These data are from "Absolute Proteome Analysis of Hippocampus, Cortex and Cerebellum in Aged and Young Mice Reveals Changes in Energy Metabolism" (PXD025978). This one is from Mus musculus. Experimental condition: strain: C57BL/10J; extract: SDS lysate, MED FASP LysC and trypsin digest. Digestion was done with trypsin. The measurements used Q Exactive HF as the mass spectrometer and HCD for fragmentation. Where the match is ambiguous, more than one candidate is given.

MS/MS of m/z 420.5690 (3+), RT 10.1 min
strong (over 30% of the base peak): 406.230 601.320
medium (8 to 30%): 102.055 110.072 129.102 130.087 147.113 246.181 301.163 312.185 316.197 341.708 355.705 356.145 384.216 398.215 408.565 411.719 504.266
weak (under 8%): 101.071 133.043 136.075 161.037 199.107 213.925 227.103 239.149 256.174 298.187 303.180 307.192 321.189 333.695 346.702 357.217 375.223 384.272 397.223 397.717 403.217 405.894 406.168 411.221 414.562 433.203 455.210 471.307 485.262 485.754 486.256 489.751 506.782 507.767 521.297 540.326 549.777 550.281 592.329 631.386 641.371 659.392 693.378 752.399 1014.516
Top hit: VRKSSTPEEVK (99%)
PTMs: none
Intensity explained: 42%
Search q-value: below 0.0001
Source protein: Cofilin-1 (Cfl1, P18760)
Protein positions: 20-30
Organism: Mus musculus
Precursor neutral mass: 1258.685 Da
Residues the ladder does not order: V1-R2, S5-T6
Peak identities:
| m/z | ion |
|---|---|
| 102.055 | immonium E |
| 129.102 | y1-H2O |
| 130.087 | y1-NH3 |
| 147.113 | y1 |
| 239.149 | b2-NH3 |
| 246.181 | y2 |
| 256.174 | b2 |
| 301.163 | y5++ |
| 321.189 | b6-H2O++ |
| 356.145 | internal PEE |
| 357.217 | y3-H2O |
| 375.223 | y3 |
| 384.272 | b3 |
| 414.562 | precursor-H2O+++ |
| 455.210 | internal PEEV |
| 471.307 | b4 |
| 486.256 | y4-H2O |
| 504.266 | y4 |
| 507.767 | b9++ |
| 540.326 | b5-H2O |
| 601.320 | y5 |
| 631.386 | a6 |
| 641.371 | b6-H2O |
| 659.392 | b6 |
| 1014.516 | b9 |